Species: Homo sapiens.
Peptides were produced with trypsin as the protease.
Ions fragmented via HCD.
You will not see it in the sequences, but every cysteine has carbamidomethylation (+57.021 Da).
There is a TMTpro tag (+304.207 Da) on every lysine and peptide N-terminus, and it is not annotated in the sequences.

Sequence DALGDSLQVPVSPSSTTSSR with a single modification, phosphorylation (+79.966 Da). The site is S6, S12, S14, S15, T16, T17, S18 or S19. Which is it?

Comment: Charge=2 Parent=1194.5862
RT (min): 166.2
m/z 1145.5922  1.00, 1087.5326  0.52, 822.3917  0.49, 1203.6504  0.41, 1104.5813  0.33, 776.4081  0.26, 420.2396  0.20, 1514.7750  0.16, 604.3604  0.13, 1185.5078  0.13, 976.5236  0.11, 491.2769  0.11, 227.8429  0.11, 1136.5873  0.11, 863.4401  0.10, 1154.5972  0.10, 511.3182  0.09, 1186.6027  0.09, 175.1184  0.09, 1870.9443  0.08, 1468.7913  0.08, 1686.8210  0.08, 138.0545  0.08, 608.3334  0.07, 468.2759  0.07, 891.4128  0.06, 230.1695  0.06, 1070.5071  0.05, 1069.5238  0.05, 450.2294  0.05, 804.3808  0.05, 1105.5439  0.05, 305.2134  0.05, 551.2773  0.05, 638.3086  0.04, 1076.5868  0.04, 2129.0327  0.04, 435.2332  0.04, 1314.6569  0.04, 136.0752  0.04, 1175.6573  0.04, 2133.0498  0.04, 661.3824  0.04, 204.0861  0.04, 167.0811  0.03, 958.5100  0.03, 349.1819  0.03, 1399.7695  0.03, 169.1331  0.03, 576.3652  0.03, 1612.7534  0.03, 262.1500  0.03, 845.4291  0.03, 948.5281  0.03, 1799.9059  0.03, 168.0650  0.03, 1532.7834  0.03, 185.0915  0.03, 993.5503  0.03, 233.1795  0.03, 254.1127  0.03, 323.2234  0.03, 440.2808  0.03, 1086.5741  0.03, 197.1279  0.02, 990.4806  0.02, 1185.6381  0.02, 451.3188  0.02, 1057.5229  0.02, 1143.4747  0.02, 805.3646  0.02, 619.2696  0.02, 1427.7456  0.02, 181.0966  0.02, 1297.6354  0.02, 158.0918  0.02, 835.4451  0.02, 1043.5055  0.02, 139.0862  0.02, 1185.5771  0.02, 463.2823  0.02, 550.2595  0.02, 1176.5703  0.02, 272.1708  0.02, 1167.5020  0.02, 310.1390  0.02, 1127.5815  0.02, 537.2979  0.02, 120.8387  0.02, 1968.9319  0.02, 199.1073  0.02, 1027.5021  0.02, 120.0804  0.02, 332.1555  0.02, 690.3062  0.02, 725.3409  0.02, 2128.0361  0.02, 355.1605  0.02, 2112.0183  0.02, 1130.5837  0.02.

Localized to S12: DALGDSLQVPVS[+79.9663]PSSTTSSR. y7 at 725.3409 and y8 at 822.3917 will fit S12 but will not fit S14. S12 accounts for y6 at 638.3086, y7 at 725.3409 and y8 at 822.3917, which S15 cannot do. There is a fit between y5 at 551.2773, y6 at 638.3086 and y8 at 822.3917 and S12, and none between y5 at 551.2773, y6 at 638.3086 and y8 at 822.3917 and T16.

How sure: 0.99
Explained peaks: y1-NH3 158.0918; internal PS-H2O 167.0811; internal VP-CO 169.1331; y1 175.1184; internal PS 185.0915; internal VP 197.1279; y2 262.1500; tag ion 305.2134; y3-NH3 332.1555; y3 349.1819; b1 420.2396; y4 450.2294; a2 463.2823; b2 491.2769; y5 551.2773; a3 576.3652; b3 604.3604; y6 638.3086; b4 661.3824; y7 725.3409; b5 776.4081; y8-H2O 804.3808; y8-NH3 805.3646; y8 822.3917; a6 835.4451; b6-H2O 845.4291; b6 863.4401; y9-H3PO4 891.4128; a7 948.5281; b7-H2O 958.5100; b7 976.5236; y10-H3PO4 990.4806; a8 1076.5868; b8-H2O 1086.5741; y11-H3PO4 1087.5326; b8 1104.5813; precursor-H3PO4²⁺ 1145.5922; y11-H2O 1167.5020; a9 1175.6573; y11 1185.5078; precursor-H2O²⁺ 1185.5771; b9-H2O 1185.6381; y12-H3PO4 1186.6027; b9 1203.6504; y13-H3PO4 1314.6569; b11 1399.7695; y14-H3PO4 1427.7456; b12-H3PO4 1468.7913; y15-H3PO4 1514.7750; y15 1612.7534; y17-H3PO4 1686.8210; y18-H3PO4 1799.9059; y19-H3PO4 1870.9443; y19 1968.9319